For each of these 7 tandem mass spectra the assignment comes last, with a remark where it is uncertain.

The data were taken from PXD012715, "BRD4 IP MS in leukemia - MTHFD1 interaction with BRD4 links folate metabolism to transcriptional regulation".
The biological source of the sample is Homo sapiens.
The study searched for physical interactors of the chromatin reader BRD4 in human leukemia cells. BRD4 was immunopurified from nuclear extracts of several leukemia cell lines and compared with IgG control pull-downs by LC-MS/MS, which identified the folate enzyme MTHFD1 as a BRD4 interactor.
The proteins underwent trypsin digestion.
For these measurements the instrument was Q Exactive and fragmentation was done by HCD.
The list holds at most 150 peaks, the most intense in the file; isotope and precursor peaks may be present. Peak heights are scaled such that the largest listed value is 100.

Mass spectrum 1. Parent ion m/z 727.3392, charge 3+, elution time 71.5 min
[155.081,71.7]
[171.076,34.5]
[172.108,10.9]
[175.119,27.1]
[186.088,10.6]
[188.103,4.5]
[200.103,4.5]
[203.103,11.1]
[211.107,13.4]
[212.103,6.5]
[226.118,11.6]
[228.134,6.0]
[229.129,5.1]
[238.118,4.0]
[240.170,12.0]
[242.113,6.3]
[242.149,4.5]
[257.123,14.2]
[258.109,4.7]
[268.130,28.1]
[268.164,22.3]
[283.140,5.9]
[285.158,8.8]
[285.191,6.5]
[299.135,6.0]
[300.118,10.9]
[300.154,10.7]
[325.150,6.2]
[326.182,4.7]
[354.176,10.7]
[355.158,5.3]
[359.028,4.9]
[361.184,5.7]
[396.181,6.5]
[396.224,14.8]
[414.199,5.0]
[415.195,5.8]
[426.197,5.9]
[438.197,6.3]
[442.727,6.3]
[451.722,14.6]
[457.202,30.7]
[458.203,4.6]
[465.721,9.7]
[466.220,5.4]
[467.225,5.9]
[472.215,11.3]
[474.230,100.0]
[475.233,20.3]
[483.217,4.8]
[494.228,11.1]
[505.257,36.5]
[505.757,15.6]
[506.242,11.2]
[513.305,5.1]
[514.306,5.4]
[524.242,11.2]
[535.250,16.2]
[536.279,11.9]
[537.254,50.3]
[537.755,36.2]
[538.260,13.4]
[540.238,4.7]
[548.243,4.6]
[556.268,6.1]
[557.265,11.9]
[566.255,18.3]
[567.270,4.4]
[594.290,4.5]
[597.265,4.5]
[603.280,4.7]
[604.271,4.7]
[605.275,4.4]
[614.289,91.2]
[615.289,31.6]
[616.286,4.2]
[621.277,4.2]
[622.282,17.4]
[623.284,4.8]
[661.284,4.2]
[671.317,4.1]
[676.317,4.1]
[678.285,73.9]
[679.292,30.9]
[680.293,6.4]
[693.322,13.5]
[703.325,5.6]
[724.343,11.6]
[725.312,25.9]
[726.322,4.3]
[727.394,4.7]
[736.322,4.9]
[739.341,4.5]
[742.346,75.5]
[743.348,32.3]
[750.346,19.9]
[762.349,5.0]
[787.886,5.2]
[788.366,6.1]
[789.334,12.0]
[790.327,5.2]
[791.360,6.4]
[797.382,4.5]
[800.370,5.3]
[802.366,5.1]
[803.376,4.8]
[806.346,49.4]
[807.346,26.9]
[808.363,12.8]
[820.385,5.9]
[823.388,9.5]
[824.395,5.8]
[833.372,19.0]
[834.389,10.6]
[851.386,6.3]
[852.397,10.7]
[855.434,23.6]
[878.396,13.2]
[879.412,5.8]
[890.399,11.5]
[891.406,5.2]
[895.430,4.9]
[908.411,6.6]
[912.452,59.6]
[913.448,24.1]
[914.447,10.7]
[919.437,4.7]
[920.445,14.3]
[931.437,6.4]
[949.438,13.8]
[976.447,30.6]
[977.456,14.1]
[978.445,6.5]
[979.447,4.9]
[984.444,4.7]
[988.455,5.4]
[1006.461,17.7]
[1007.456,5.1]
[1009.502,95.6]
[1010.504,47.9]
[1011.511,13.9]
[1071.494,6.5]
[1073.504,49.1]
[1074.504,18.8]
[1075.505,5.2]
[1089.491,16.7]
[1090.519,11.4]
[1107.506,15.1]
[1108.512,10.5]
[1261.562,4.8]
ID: GAAGPP[Oxidation]GP[Oxidation]P[Oxidation]GAAGTPGLQGM[Oxidation]P[Oxidation]GER
Confidence: 70%
Not ruled out: none close
Measured neutral mass: 2178.996 Da
Labelled peaks:
mz,ion
175.119,y1
361.184,y3
474.230,y4
678.285,y6
806.346,y7
919.437,y8
976.447,y9
1073.504,y10
537.254,y10++
200.103,b3
257.123,b4
354.176,b5
467.225,b6
524.242,b7
750.346,b9
878.396,b11
949.438,b12
1006.461,b13
1107.506,b14
457.202,y4-NH3
557.265,y5-CH4SO
614.289,y6-CH4SO
742.346,y7-CH4SO
855.434,y8-CH4SO
912.452,y9-CH4SO
1009.502,y10-CH4SO
505.257,y10-CH4SO++
988.455,b13-H2O
1089.491,b14-H2O
172.108,a3
229.129,a4
326.182,a5
226.118,internal-AGP
242.113,internal-P[Oxidation]GA
268.130,internal-GPP[Oxidation]
268.164,internal-PGL
300.118,internal-P[Oxidation]GE
325.150,internal-GPP[Oxidation]G
355.158,internal-P[Oxidation]P[Oxidation]GA
396.224,internal-PGLQ
426.197,internal-P[Oxidation]P[Oxidation]GAA
483.217,internal-P[Oxidation]P[Oxidation]GAAG
458.203,y4-NH3 13C
475.233,y4 13C
505.757,y10-CH4SO++ 13C
537.755,y10++ 13C
538.260,y10++ 13C2
615.289,y6-CH4SO 13C
679.292,y6 13C
680.293,y6 13C2
743.348,y7-CH4SO 13C
807.346,y7 13C
913.448,y9-CH4SO 13C
914.447,y9-CH4SO 13C2
977.456,y9 13C
1007.456,b13 13C
1010.504,y10-CH4SO 13C
1011.511,y10-CH4SO 13C2
1074.504,y10 13C
1075.505,y10 13C2
1108.512,b14 13C

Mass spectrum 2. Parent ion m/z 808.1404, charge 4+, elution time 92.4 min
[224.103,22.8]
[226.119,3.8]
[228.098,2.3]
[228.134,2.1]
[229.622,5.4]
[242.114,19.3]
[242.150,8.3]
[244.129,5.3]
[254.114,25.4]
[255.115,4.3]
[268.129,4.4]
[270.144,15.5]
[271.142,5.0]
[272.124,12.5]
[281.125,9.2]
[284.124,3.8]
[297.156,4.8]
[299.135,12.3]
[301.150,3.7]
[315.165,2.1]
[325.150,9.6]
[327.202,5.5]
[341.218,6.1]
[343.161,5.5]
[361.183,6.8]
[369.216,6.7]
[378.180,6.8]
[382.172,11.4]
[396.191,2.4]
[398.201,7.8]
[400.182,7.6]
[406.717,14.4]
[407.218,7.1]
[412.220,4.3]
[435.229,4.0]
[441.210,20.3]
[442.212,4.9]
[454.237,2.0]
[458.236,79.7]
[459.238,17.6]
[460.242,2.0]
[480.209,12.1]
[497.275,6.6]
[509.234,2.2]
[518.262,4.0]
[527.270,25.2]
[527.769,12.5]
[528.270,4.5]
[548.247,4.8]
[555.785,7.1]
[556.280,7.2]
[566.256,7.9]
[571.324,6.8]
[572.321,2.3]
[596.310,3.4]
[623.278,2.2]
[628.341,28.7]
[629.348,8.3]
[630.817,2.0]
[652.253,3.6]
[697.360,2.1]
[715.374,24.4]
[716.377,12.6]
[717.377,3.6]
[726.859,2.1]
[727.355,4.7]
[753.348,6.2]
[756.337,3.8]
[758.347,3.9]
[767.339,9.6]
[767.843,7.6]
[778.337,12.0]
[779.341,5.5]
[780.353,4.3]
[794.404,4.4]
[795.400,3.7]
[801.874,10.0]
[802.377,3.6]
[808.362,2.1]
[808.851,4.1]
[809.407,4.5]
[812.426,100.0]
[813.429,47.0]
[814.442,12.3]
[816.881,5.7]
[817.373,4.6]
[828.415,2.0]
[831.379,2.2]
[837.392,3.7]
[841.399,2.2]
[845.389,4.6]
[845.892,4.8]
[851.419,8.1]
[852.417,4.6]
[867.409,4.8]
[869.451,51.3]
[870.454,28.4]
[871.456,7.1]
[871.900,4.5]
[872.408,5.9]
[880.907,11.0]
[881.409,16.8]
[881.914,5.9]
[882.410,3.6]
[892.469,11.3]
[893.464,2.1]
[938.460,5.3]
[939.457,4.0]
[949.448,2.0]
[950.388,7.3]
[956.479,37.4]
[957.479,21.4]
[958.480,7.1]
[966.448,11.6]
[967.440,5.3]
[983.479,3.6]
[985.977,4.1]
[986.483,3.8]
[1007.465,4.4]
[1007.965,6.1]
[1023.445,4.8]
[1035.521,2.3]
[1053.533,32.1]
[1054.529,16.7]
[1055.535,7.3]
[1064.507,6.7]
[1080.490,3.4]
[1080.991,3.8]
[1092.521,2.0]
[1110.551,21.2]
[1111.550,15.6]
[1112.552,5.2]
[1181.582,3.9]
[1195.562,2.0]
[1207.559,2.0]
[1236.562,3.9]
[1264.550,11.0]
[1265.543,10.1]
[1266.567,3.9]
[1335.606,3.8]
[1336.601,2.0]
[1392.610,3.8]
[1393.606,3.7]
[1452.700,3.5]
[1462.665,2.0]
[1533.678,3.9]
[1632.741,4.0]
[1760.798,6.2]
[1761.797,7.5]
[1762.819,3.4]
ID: unknown
Measured neutral mass: 3228.532 Da

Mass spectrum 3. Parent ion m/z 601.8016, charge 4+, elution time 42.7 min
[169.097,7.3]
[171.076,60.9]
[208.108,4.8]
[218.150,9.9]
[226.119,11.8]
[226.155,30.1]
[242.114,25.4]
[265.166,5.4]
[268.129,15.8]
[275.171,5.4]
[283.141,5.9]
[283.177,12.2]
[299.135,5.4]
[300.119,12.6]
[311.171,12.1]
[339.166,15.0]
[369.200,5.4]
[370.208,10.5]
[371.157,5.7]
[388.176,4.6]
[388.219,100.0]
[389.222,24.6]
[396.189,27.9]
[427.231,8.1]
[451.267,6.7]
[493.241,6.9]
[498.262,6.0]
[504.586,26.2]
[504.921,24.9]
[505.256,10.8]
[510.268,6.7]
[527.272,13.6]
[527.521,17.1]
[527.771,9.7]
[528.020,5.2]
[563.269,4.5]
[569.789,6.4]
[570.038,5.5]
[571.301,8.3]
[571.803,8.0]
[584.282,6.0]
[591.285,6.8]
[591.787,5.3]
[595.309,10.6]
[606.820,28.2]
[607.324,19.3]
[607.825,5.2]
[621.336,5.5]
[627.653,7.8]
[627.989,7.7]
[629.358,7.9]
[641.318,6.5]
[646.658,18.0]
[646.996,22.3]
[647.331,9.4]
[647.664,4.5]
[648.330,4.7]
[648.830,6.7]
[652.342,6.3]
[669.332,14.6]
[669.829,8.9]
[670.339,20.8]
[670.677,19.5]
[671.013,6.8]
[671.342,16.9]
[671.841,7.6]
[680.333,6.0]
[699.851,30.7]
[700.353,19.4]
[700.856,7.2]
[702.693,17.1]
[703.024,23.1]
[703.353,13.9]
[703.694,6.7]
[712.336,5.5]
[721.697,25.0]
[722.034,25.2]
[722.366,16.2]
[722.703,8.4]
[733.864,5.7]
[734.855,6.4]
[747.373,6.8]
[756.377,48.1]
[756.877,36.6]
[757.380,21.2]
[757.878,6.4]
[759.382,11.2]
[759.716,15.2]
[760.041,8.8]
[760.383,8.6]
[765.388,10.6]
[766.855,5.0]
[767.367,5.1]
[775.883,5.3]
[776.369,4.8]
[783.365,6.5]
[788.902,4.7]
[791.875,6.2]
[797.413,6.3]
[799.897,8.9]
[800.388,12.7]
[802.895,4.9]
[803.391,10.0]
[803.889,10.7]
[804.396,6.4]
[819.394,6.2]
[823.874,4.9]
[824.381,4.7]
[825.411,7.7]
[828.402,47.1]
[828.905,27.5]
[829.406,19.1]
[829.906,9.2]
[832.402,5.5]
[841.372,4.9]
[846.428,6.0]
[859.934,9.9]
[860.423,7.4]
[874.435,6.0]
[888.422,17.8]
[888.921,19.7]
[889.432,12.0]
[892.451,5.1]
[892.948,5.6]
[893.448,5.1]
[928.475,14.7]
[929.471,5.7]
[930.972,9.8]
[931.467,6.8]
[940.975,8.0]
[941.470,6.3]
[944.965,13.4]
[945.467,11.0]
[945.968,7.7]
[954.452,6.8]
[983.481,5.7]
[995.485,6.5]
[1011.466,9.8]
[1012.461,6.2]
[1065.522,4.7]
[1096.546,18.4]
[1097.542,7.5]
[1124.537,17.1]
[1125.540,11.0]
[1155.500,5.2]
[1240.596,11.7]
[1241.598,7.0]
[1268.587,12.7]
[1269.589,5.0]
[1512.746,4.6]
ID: GSPGPAGPKGSP[Oxidation]GEAGRP[Oxidation]GEAGLP[Oxidation]GAK
Confidence: 75%
Not ruled out: none close
Measured neutral mass: 2403.177 Da
Labelled peaks:
mz,ion
218.150,y2
275.171,y3
388.219,y4
629.358,y7
928.475,y10
571.301,y12++
606.820,y13++
699.851,y15++
756.377,y16++
504.586,y16+++
799.897,y17++
828.402,y18++
892.451,y19++
940.975,y20++
627.653,y20+++
646.658,y21+++
670.339,y22+++
702.693,y23+++
721.697,y24+++
242.114,b3
299.135,b4
396.189,b5
888.422,b20++
1065.522,b24++
370.208,y4-H2O
797.413,y9-H2O
747.373,y16-H2O++
819.394,y18-H2O++
169.097,internal-PA
171.076,internal-P[Oxidation]G
226.119,internal-GPA
226.155,internal-PK
283.141,internal-GPAG
283.177,internal-GPK
300.119,internal-P[Oxidation]GE
339.166,internal-SPGP
371.157,internal-P[Oxidation]GEA
451.267,internal-PAGPK
584.282,internal-P[Oxidation]GEAGR
389.222,y4 13C
504.921,y16+++ 13C
505.256,y16+++ 13C2
571.803,y12++ 13C
607.324,y13++ 13C
607.825,y13++ 13C2
627.989,y20+++ 13C
646.996,y21+++ 13C
647.331,y21+++ 13C2
647.664,y21+++ 13C3
670.677,y22+++ 13C
671.013,y22+++ 13C2
700.353,y15++ 13C
700.856,y15++ 13C2
703.024,y23+++ 13C
703.353,y23+++ 13C2
703.694,y23+++ 13C3
722.034,y24+++ 13C
722.366,y24+++ 13C2
722.703,y24+++ 13C3
756.877,y16++ 13C
757.380,y16++ 13C2
757.878,y16++ 13C3
828.905,y18++ 13C
829.406,y18++ 13C2
829.906,y18++ 13C3
888.921,b20++ 13C
892.948,y19++ 13C
893.448,y19++ 13C2
929.471,y10 13C
941.470,y20++ 13C

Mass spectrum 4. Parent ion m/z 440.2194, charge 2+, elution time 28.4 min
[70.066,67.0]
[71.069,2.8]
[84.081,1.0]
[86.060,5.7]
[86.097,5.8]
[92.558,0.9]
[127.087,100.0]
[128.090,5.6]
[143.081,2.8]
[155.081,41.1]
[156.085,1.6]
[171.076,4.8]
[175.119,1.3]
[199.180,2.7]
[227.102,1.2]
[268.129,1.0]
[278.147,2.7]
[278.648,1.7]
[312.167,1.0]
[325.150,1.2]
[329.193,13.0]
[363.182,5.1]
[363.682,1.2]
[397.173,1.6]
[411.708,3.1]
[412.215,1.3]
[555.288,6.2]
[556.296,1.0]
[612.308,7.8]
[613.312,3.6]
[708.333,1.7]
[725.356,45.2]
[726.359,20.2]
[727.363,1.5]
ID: GPP[Oxidation]GP[Oxidation]P[Oxidation]GPR
Confidence: 75%
Not ruled out: none close
Measured neutral mass: 878.424 Da
Labelled peaks:
mz,ion
175.119,y1
329.193,y3
555.288,y5
278.147,y5++
612.308,y6
725.356,y7
363.182,y7++
411.708,y8++
155.081,b2
268.129,b3
325.150,b4
312.167,y3-NH3
708.333,y7-NH3
127.087,a2
143.081,internal-P[Oxidation]G-CO
171.076,internal-P[Oxidation]G
227.102,internal-P[Oxidation]P[Oxidation]
397.173,internal-P[Oxidation]GP[Oxidation]P[Oxidation]
70.066,imm. P
71.069,imm. P 13C
128.090,a2 13C
156.085,b2 13C
278.648,y5++ 13C
363.682,y7++ 13C
556.296,y5 13C
613.312,y6 13C
726.359,y7 13C
727.363,y7 13C2

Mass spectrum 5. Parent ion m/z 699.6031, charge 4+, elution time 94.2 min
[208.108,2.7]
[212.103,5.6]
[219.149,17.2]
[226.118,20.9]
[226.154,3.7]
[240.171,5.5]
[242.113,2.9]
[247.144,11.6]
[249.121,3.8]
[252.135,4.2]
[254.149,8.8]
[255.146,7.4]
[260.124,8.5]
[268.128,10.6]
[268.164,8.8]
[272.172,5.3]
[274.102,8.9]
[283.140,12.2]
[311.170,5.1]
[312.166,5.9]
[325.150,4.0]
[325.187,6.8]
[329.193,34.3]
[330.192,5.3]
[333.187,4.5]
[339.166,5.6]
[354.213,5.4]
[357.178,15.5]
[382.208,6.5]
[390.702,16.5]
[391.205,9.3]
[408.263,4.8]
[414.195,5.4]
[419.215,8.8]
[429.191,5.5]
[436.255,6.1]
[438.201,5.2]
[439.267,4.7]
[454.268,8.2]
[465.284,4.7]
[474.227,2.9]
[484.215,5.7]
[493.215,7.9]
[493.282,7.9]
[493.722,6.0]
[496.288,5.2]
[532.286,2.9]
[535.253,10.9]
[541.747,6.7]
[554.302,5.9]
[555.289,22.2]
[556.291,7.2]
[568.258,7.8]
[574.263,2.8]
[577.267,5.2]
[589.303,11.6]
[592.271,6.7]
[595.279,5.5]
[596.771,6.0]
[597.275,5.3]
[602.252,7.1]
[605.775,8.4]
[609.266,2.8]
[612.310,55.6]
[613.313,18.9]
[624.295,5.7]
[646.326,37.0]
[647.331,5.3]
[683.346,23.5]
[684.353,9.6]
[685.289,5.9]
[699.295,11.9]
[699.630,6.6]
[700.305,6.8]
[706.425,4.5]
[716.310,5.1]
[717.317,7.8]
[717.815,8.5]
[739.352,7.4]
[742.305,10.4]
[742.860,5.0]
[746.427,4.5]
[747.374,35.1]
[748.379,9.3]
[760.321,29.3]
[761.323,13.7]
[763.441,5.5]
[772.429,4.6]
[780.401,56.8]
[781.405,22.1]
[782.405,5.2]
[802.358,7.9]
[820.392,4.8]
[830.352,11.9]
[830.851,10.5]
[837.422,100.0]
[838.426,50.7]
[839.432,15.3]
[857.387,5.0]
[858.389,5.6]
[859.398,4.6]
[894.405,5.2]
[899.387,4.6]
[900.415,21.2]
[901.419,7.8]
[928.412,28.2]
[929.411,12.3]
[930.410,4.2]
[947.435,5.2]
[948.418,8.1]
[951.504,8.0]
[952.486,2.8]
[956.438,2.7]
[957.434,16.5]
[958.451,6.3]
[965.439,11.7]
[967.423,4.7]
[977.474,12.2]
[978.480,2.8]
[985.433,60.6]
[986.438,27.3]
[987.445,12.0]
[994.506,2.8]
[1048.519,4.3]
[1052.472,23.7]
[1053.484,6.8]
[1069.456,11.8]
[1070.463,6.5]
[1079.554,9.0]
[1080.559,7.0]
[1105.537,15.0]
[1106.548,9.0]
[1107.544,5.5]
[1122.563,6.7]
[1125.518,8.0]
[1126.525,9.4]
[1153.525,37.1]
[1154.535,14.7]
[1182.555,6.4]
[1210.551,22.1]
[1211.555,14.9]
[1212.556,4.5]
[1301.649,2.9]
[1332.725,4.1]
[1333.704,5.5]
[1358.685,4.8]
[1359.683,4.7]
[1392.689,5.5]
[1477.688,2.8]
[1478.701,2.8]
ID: SGDRGETGPAGPAGPVGPVGARGP[Oxidation]AGPQGPR
Confidence: 10%
Not ruled out: SGDRGETGPAGPAGP[Oxidation]VGPVGARGPAGPQGPR (confidence 10%); SGDRGETGPAGPAGPVGP[Oxidation]VGARGPAGPQGPR (confidence 10%)
The fragments leave the site open.
Measured neutral mass: 2794.383 Da
Labelled peaks (best match):
mz,ion
272.172,y2
329.193,y3
554.302,y5
1332.725,y14
602.252,b6
760.321,b8
429.191,b9++
928.412,b10
985.433,b11
493.215,b11++
541.747,b12++
1153.525,b13
577.267,b13++
1210.551,b14
605.775,b14++
255.146,y2-NH3
312.166,y3-NH3
685.289,b7-H2O
742.305,b8-H2O
967.423,b11-H2O
484.215,b11-H2O++
568.258,b13-H2O++
596.771,b14-H2O++
1048.519,b24-H2O++
900.415,a10
957.434,a11
1182.555,a14
226.118,internal-GPA
242.113,internal-GP[Oxidation]A
254.149,internal-GPV
283.140,internal-GPQ
311.170,internal-GPVG
325.187,internal-AGPV
339.166,internal-P[Oxidation]AGP
597.275,b14-H2O++ 13C
761.323,b8 13C
901.419,a10 13C
929.411,b10 13C
930.410,b10 13C2
986.438,b11 13C
987.445,b11 13C2
1154.535,b13 13C
1211.555,b14 13C
1212.556,b14 13C2

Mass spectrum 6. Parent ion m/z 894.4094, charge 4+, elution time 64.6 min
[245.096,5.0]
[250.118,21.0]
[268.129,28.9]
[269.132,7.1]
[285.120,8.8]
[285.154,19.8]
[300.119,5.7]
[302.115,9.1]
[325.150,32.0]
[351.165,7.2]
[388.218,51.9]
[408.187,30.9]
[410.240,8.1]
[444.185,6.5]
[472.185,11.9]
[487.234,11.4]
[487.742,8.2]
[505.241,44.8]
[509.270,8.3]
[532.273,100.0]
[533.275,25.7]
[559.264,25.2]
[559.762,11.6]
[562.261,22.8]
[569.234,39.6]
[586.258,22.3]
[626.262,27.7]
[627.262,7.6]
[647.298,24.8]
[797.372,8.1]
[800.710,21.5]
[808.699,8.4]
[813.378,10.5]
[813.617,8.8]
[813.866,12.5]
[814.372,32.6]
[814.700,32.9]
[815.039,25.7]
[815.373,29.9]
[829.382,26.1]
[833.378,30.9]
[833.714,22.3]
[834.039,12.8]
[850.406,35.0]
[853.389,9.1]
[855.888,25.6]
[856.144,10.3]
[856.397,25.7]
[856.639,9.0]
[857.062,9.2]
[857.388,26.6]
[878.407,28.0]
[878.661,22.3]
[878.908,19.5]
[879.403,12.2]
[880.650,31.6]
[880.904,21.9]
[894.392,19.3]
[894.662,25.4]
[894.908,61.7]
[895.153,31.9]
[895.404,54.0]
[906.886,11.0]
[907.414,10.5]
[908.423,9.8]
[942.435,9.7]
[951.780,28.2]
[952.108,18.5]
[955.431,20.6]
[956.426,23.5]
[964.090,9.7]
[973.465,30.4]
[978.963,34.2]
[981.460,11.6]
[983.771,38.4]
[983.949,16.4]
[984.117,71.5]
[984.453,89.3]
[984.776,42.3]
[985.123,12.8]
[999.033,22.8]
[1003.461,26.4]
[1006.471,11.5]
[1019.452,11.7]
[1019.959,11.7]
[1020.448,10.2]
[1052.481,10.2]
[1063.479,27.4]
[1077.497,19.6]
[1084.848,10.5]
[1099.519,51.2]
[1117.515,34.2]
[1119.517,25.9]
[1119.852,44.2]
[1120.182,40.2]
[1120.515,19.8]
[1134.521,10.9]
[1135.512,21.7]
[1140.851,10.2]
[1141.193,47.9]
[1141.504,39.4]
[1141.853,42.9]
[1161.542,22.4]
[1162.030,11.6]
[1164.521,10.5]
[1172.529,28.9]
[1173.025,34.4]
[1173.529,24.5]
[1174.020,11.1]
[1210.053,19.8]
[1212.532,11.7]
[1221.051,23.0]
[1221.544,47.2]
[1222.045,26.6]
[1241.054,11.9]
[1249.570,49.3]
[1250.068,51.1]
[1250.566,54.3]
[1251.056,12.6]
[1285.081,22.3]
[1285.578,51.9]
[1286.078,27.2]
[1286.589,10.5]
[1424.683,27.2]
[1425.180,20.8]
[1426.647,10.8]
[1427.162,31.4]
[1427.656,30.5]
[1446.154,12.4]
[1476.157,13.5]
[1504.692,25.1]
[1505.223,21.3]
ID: GPP[Oxidation]GPM[Oxidation]GPP[Oxidation]GLAGP[Oxidation]P[Oxidation]GESGREGAPGAEGSP[Oxidation]GRDGSP[Oxidation]GAK
Confidence: 25%
Not ruled out: GP[Oxidation]PGPM[Oxidation]GPP[Oxidation]GLAGPP[Oxidation]GESGREGAP[Oxidation]GAEGSP[Oxidation]GRDGSP[Oxidation]GAK (confidence 10%)
The fragments leave the site open.
Measured neutral mass: 3573.608 Da
Labelled peaks (best match):
mz,ion
388.218,y4
532.273,y6
647.298,y7
973.465,y10
487.234,y10++
1117.515,y12
559.264,y12++
1164.521,y25++
1221.051,y26++
814.372,y26+++
1249.570,y27++
833.378,y27+++
1285.081,y28++
857.062,y28+++
1426.647,y31++
983.771,y32+++
1140.851,y37+++
268.129,b3
325.150,b4
569.234,b6
626.262,b7
1006.471,b11
1077.497,b12
1134.521,b13
1052.481,b23++
956.426,y10-NH3
1099.519,y12-H2O
855.888,y19-H2O++
1212.532,y26-NH3++
1241.054,y27-NH3++
250.118,b3-H2O
505.241,b6-CH4SO
562.261,b7-CH4SO
829.382,b10-CH4SO
878.407,precursor-CH4SO++++
245.096,internal-PM[Oxidation]
300.119,internal-P[Oxidation]GE
302.115,internal-GPM[Oxidation]
472.185,internal-P[Oxidation]GPM[Oxidation]G
509.270,internal-PP[Oxidation]GLAG
586.258,internal-P[Oxidation]GRDGS
269.132,b3 13C
533.275,y6 13C
559.762,y12++ 13C
627.262,b7 13C
814.700,y26+++ 13C
815.039,y26+++ 13C2
815.373,y26+++ 13C3
833.714,y27+++ 13C
856.397,y19-H2O++ 13C
878.661,precursor-CH4SO++++ 13C
878.908,precursor-CH4SO++++ 13C2
1221.544,y26++ 13C
1222.045,y26++ 13C2
1250.068,y27++ 13C
1250.566,y27++ 13C2
1285.578,y28++ 13C
1286.078,y28++ 13C2
1286.589,y28++ 13C3

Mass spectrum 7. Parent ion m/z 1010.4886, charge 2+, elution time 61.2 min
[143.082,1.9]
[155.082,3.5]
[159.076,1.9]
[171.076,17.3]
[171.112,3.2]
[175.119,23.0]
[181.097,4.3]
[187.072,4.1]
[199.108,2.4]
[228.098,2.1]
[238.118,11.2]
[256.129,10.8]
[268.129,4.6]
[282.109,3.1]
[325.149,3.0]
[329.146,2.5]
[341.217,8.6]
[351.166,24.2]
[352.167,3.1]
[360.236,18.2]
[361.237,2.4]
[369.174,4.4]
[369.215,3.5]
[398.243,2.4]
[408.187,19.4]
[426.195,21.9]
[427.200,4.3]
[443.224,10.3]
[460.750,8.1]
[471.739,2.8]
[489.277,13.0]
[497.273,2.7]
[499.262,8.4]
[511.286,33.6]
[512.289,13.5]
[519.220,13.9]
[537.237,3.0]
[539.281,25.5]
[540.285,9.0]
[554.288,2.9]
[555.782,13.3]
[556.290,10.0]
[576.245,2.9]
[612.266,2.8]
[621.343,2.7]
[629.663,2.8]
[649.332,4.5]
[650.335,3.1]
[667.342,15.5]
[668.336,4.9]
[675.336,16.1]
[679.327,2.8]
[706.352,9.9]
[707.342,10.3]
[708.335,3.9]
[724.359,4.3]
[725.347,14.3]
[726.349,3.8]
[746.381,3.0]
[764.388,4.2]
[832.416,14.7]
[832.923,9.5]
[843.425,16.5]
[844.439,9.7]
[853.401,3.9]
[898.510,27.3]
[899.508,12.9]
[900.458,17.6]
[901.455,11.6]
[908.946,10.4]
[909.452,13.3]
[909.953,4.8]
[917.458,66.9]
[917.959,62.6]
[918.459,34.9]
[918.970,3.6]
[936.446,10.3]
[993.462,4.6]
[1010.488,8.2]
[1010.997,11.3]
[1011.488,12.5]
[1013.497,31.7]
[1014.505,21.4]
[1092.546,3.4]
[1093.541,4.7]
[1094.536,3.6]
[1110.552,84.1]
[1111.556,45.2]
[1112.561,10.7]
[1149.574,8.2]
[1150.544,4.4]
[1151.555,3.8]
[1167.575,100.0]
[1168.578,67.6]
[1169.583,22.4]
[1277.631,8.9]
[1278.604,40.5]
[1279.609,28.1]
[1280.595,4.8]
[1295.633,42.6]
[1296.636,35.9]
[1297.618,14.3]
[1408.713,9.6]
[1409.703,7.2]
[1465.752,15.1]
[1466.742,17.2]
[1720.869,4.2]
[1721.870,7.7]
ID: GEP[Oxidation]GP[Oxidation]VGVQGPP[Oxidation]GPAGEEGKR
Confidence: 75%
Not ruled out: none close
Measured neutral mass: 2018.963 Da
Labelled peaks:
mz,ion
175.119,y1
360.236,y3
489.277,y4
675.336,y6
746.381,y7
843.425,y8
900.458,y9
1013.497,y10
1110.552,y11
555.782,y11++
1167.575,y12
1295.633,y13
832.416,y17++
1720.869,y18
917.458,y19++
187.072,b2
725.347,b8
853.401,b9
1092.546,y11-H2O
1093.541,y11-NH3
1149.574,y12-H2O
1150.544,y12-NH3
1277.631,y13-H2O
1278.604,y13-NH3
908.946,y19-NH3++
282.109,b3-H2O
707.342,b8-H2O
159.076,a2
1010.488,precursor++
143.082,internal-P[Oxidation]G-CO
155.082,internal-GP
171.076,internal-P[Oxidation]G
268.129,internal-GPP[Oxidation]
325.149,internal-GPP[Oxidation]G
369.215,internal-P[Oxidation]VGV
497.273,internal-P[Oxidation]VGVQ
539.281,internal-P[Oxidation]GP[Oxidation]VGV
361.237,y3 13C
540.285,internal-P[Oxidation]GP[Oxidation]VGV 13C
726.349,b8 13C
832.923,y17++ 13C
901.455,y9 13C
909.452,y19-NH3++ 13C
909.953,y19-NH3++ 13C2
917.959,y19++ 13C
918.459,y19++ 13C2
1010.997,precursor++ 13C
1014.505,y10 13C
1094.536,y11-NH3 13C
1111.556,y11 13C
1112.561,y11 13C2
1151.555,y12-NH3 13C
1168.578,y12 13C
1169.583,y12 13C2
1279.609,y13-NH3 13C
1296.636,y13 13C
1721.870,y18 13C